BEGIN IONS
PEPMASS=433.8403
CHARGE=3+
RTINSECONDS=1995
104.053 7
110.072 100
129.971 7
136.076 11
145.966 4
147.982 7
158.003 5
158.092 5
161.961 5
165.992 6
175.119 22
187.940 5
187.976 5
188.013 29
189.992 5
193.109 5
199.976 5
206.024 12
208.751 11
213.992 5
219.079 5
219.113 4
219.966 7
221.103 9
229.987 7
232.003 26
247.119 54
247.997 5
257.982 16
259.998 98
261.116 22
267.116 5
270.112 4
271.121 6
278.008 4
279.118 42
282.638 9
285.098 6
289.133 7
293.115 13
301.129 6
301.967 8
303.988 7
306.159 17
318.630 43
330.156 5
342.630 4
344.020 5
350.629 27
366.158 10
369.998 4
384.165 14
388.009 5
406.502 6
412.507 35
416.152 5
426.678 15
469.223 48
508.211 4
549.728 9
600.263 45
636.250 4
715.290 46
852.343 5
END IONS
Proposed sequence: HM[Oxidation]YHDMYMR (confident)
Mods: oxidation on M2
Chemical formula: C55H78N16O15S3
Calculated monoisotopic mass: 1298.4995 Da
Share of listed intensity explained: 45%
Bonds covered: 7 of 8
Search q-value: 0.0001
Observed mass: 1298.499 Da
Order taken from the database: H1-M2
Identified fragments:
ion	m/z
y1	175.119
y2	306.159
y3	469.223
y4	600.263
y5	715.290
y6	852.343
y6++	426.678
y7++	508.211
b2	285.098
b4++	293.115
b5++	350.629
b6++	416.152
y1-NH3	158.092
y2-NH3	289.133
b2-CH4SO	221.103
b3-CH4SO	384.165
b5-CH4SO	636.250
parent-CH4SO+++	412.507
imm M	104.053
imm H	110.072
imm Y	136.076

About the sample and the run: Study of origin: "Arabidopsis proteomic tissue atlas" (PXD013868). Sample: Arabidopsis thaliana. Sample details: strain: Columbia-0; genotype: wild type. Proteolytic enzyme: trypsin. Acquired on Q Exactive HF with HCD.